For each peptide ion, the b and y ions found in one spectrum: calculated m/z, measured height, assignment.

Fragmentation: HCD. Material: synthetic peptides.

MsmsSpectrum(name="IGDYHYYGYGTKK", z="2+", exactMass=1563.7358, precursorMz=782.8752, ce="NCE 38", MZ=np.array([147.113, 171.113, 275.208, 286.140, 376.255, 433.277, 449.203, 558.777, 586.262, 596.340, 640.309, 653.362, 726.333, 749.325, 816.425, 912.389, 969.410, 979.488, 1116.547, 1132.473, 1189.495, 1279.611]), i=np.array([550, 150, 530, 810, 170, 260, 70, 260, 590, 220, 110, 720, 120, 560, 890, 220, 210, 1000, 340, 130, 80, 50]), ion=["y1", "b2", "y2", "b3", "y3", "y4", "b4", "y9^2+", "b5", "y5", "y10^2+", "y6", "y12^2+", "b6", "y7", "b7", "b8", "y8", "y9", "b9", "b10", "y10"])

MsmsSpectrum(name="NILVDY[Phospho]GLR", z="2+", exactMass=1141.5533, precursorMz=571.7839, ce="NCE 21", MZ=np.array([175.119, 228.134, 288.203, 341.218, 345.224, 440.287, 458.220, 514.762, 555.314, 588.254, 703.281, 802.349, 915.434]), i=np.array([20, 590, 10, 340, 30, 90, 120, 40, 10, 50, 310, 620, 1000]), ion=["y1", "b2", "y2", "b3", "y3", "b4", "y7^2+", "y8^2+", "b5", "y4", "y5", "y6", "y7"])

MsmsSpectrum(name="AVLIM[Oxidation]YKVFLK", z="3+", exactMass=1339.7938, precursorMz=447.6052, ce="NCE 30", MZ=np.array([147.113, 171.113, 260.197, 284.197, 407.265, 472.767, 506.334, 529.309, 585.851, 634.429, 635.386, 797.492, 944.527, 1057.611]), i=np.array([270, 420, 150, 20, 110, 590, 120, 700, 1000, 100, 90, 370, 480, 40]), ion=["y1", "b2", "y2", "b3", "y3", "y7^2+", "y4", "y8^2+", "y9^2+", "y5", "y10^2+", "y6", "y7", "y8"])

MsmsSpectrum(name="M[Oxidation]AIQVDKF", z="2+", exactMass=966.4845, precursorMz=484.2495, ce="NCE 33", MZ=np.array([166.086, 219.080, 294.181, 332.164, 409.208, 460.222, 508.277, 636.335, 674.318, 749.419, 802.413, 820.456]), i=np.array([1000, 890, 630, 800, 480, 160, 390, 480, 60, 480, 50, 230]), ion=["y1", "b2", "y2", "b3", "y3", "b4", "y4", "y5", "b6", "y6", "b7", "y7"])

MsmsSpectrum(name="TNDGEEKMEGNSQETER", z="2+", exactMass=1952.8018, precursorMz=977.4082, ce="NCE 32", MZ=np.array([175.119, 216.098, 304.162, 331.125, 388.146, 405.209, 517.189, 534.252, 646.231, 654.796, 662.310, 719.317, 749.342, 774.326, 783.839, 812.349, 863.385, 869.863, 905.367, 920.407, 926.884, 1034.410, 1049.449, 1180.490, 1205.474, 1292.506, 1308.585, 1420.564, 1437.627, 1566.670, 1623.692]), i=np.array([246, 140, 70, 123, 70, 228, 140, 140, 140, 158, 105, 158, 228, 88, 35, 526, 140, 211, 228, 842, 70, 211, 825, 1000, 35, 35, 386, 70, 211, 35, 35]), ion=["y1", "b2", "y2", "b3", "b4", "y3", "b5", "y4", "b6", "y11^2+", "y5", "y12^2+", "y6", "b7", "y13^2+", "y14^2+", "y7", "y15^2+", "b8", "y8", "y16^2+", "b9", "y9", "y10", "b11", "b12", "y11", "b13", "y12", "y13", "y14"])

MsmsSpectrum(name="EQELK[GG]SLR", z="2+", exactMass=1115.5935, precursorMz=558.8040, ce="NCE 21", MZ=np.array([175.119, 258.108, 288.203, 365.732, 375.235, 387.151, 430.253, 494.283, 500.235, 617.373, 730.457, 742.373, 859.500, 942.489]), i=np.array([280, 450, 140, 130, 970, 150, 100, 90, 100, 850, 450, 130, 1000, 50]), ion=["y1", "b2", "y2", "y5^2+", "y3", "b3", "y6^2+", "y7^2+", "b4", "y4", "y5", "b5", "y6", "b7"])

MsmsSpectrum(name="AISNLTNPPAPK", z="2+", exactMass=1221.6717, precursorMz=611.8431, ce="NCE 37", MZ=np.array([147.113, 185.128, 244.166, 272.160, 315.203, 386.203, 412.255, 499.287, 509.308, 623.351, 724.399, 837.483, 951.526, 1038.558]), i=np.array([30, 180, 190, 30, 30, 40, 100, 20, 1000, 140, 250, 90, 50, 190]), ion=["y1", "b2", "y2", "b3", "y3", "b4", "y4", "b5", "y5", "y6", "y7", "y8", "y9", "y10"])

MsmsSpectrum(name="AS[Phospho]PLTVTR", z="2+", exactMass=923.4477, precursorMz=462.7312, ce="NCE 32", MZ=np.array([175.119, 239.043, 276.167, 343.713, 375.235, 476.283, 589.367, 686.420]), i=np.array([90, 40, 110, 140, 210, 1000, 710, 230]), ion=["y1", "b2", "y2", "y6^2+", "y3", "y4", "y5", "y6"])

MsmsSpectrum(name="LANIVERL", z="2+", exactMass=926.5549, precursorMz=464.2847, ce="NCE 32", MZ=np.array([132.102, 185.128, 258.661, 288.203, 299.171, 315.203, 412.255, 417.246, 516.314, 629.398, 743.441, 796.468, 814.478]), i=np.array([30, 340, 10, 120, 300, 10, 20, 260, 1000, 350, 970, 10, 520]), ion=["y1", "b2", "y4^2+", "y2", "b3", "y5^2+", "b4", "y3", "y4", "y5", "y6", "b7", "y7"])

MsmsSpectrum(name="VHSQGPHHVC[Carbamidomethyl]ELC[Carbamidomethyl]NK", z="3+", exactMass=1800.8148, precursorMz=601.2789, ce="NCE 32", MZ=np.array([147.113, 237.135, 261.156, 324.167, 421.186, 440.712, 509.247, 530.239, 534.270, 598.769, 634.783, 647.295, 663.313, 675.806, 691.325, 743.358, 771.340, 783.351, 823.344, 851.880, 880.417, 922.412, 1059.471]), i=np.array([100, 650, 130, 60, 70, 140, 40, 150, 60, 60, 100, 90, 40, 160, 50, 110, 30, 1000, 190, 30, 30, 150, 70]), ion=["y1", "b2", "y2", "b3", "y3", "b8^2+", "b5", "y8^2+", "y4", "y9^2+", "b11^2+", "y10^2+", "y5", "y11^2+", "b12^2+", "b7", "b13^2+", "y13^2+", "y6", "y14^2+", "b8", "y7", "y8"])

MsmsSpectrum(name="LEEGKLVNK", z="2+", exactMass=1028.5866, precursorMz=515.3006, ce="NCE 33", MZ=np.array([147.113, 243.134, 261.156, 329.716, 360.224, 372.177, 385.226, 394.237, 429.198, 458.759, 473.308, 557.293, 601.403, 658.425, 670.377, 769.445, 787.467, 883.488, 916.510]), i=np.array([350, 1000, 550, 50, 320, 90, 320, 140, 30, 290, 330, 160, 80, 490, 110, 290, 950, 30, 380]), ion=["y1", "b2", "y2", "y6^2+", "y3", "b3", "b7^2+", "y7^2+", "b4", "y8^2+", "y4", "b5", "y5", "y6", "b6", "b7", "y7", "b8", "y8"])